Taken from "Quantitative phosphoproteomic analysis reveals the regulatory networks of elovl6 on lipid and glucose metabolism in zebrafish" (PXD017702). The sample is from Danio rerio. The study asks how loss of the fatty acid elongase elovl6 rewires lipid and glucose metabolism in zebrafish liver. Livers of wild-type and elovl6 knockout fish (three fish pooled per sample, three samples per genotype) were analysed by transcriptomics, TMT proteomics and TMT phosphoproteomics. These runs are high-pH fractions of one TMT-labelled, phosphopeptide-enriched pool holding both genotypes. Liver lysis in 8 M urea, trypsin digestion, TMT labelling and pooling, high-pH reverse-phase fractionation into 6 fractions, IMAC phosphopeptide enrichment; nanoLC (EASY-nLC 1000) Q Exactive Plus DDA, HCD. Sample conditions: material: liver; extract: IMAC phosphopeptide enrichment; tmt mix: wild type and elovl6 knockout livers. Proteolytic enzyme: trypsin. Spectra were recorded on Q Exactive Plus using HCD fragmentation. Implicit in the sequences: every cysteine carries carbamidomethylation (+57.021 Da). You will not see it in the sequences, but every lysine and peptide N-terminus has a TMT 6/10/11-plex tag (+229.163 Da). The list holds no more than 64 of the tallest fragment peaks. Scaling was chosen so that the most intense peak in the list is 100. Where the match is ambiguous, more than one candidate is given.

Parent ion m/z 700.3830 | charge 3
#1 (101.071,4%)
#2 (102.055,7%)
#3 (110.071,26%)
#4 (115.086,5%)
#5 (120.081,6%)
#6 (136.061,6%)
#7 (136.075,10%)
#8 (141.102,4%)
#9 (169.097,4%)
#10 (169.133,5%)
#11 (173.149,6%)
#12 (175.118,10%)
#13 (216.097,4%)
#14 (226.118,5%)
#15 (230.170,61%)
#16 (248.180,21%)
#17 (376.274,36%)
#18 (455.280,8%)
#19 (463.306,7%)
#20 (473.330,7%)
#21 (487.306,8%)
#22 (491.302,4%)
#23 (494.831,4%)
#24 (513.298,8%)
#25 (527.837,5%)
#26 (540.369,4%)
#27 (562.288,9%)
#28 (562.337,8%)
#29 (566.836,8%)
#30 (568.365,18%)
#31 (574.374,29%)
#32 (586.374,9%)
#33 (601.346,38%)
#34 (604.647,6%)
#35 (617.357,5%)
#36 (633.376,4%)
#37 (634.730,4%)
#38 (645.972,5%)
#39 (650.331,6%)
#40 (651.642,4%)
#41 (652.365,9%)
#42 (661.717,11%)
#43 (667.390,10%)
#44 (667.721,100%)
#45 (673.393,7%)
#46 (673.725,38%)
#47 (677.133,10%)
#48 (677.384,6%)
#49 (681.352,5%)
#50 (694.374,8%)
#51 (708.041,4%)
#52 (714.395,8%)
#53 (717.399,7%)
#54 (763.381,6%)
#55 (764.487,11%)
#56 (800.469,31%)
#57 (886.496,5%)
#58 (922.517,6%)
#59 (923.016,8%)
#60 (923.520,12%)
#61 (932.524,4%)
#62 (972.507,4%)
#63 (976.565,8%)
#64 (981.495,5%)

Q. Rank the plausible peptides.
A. {"PAGLPVPDRS[Phospho]PEPTK": "99%"}

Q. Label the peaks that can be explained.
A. y(1) 376.274 | y(3) 574.374 | y(5) 800.469 | y(7)^2+ 562.288 | b(3) 455.280 | b(4) 568.365 | b(6) 764.487 | b(8) 976.565 | b(9)^2+ 566.836 | b(10)^2+ 650.331 | b(12)^2+ 763.381 | y(7)-H3PO4^2+ 513.298 | y(11)-H3PO4^2+ 717.399 | b(10)-H3PO4^2+ 601.346 | b(12)-H3PO4^2+ 714.395 | a(4) 540.369 | p-H3PO4^3+ 667.721 | p-H2O^3+ 694.374 | immonium E 102.055 | tag ion 230.170

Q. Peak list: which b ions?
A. b3, b4, b6, b8, b9, b10 and b12.

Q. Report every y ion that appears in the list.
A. y1, y3, y5 and y7.